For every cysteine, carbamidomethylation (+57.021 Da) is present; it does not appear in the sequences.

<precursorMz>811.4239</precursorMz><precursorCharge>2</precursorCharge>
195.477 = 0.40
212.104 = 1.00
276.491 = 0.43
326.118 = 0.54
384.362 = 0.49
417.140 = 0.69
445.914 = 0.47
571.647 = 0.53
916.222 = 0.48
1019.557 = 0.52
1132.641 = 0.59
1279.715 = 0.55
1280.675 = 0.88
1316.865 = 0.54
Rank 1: NPMFLNAAGVFDVVK, very likely
Formula: C75H116N18O20S
Calculated mass: 1620.8334 Da
Precursor mass error: -0.1 ppm
Observed mass: 1620.833 Da
Stretches of unproven order: N1-P2, N6-K15
Identified fragments:
b2 212.104
b3-NH3 326.118
y10 1019.557
y11 1132.641
y12 1279.715

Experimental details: Species: Flavobacterium johnsoniae. Conditions of this sample: strain: CJ1827 (streptomycin-resistant derivative of ATCC 17061); material: cell lysate; medium: Casitone Yeast Extract (CYE); extract: anti-GFP co-immunoprecipitation after DSSO cross-linking. The digesting enzyme was trypsin. Instrument of acquisition: Q Exactive Plus. Note that fragments of known charge are reported as if singly charged.